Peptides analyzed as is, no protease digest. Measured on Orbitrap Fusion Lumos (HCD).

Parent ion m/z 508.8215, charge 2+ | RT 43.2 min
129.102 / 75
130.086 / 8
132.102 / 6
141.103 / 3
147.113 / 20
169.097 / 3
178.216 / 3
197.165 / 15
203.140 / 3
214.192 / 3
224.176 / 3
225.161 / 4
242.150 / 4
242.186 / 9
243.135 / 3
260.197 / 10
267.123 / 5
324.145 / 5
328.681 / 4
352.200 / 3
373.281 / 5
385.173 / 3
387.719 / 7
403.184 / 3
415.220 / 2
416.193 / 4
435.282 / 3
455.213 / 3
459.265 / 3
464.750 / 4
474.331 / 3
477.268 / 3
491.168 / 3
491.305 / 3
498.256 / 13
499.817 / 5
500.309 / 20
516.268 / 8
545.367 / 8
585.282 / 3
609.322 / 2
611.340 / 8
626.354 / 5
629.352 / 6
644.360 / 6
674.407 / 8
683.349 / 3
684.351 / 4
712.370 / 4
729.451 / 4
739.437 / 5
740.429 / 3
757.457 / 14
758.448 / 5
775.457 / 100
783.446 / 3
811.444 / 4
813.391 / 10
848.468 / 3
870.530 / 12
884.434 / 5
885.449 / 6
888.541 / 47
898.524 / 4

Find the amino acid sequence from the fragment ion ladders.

A precursor at m/z 508.8215 with charge 2+ means a neutral mass of 1015.628 Da.

y series, read from the C-terminus, beginning at water plus a proton (19.018):
y1 147.113: +128.095 = K
y2 260.197: +113.084 = L/I
y3 373.281: +113.084 = L/I
y? 674.407: +301.126 = possibly D + W
y? 775.457: +101.050 = T
y? 888.541: +113.084 = L/I
From the last y ion up to MH+: 128.09 = K

b series, N-terminal residue first, counted from a proton (1.007):
b2 242.186: +241.179 = possibly K + L/I
b? 644.360: +402.174 = a gap of unknown composition
b? 870.530: +226.170 = a mass that would fit L/I + L/I
From the last b ion to the whole peptide (MH+ - H2O): 128.10 = K

These singly charged ions give only part of the sequence: KLT[gap 301.126]LLK. Leu and Ile weigh the same, so both are written L.

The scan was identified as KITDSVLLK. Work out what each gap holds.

- DSV: calculated 301.127, observed 301.126
Calculated mass 1015.628 Da; observed 1015.628 Da.

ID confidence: 0.99
Assignments:
ion	m/z
y1-H2O	129.102
y1-NH3	130.086
y1	147.113
a2	214.192
b2-H2O	224.176
b2-NH3	225.161
b2	242.186
y2	260.197
y3	373.281
internal-TDSV	403.184
internal-DSVL	415.220
precursor-H2O²⁺	499.817
precursor-NH3²⁺	500.309
b6-H2O	626.354
b6	644.360
y6	674.407
b7-H2O	739.437
y7	775.457
b8	870.530
y8	888.541